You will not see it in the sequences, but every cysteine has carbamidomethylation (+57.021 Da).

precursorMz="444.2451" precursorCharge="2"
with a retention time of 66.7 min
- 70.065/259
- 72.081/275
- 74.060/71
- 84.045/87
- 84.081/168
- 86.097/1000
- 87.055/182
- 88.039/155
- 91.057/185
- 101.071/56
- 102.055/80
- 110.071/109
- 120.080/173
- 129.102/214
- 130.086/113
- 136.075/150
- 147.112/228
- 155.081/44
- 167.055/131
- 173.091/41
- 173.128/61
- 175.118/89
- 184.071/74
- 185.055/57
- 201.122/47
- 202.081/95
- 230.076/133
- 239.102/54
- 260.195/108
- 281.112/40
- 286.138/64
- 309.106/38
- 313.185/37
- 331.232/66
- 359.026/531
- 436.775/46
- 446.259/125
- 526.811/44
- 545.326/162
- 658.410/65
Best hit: NDLVDALK (very high)
Modifications: none; Elemental formula: C38H66N10O14; Calculated monoisotopic mass: 886.4760 Da; Intensity explained: 56%; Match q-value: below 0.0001; Protein: F-actin-capping protein subunit beta (CAPZB, A0A671TJJ0); Organism: Sparus aurata; Residues whose order the peaks leave open: N1-D2
What each peak is:
| m/z | ion |
|---|---|
| 147.112 | y1 |
| 260.195 | y2 |
| 331.232 | y3 |
| 446.259 | y4 |
| 545.326 | y5 |
| 658.410 | y6 |
| 230.076 | b2 |
| 129.102 | y1-H2O |
| 130.086 | y1-NH3 |
| 87.055 | a1 |
| 202.081 | a2 |
| 286.138 | internal VDA |
| 72.081 | imm V |
| 84.081 | imm K-NH3 |
| 86.097 | imm L/I |
| 88.039 | imm D |

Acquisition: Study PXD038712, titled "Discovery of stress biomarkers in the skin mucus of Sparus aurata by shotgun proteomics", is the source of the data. The sample derives from Sparus aurata. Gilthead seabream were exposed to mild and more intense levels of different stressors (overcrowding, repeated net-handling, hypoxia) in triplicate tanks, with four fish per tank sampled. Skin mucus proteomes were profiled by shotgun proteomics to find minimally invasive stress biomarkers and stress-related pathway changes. Recorded for this sample: material: skin mucus; treatment: hypoxia. The sample was digested using trypsin. The peptides were measured on Q Exactive.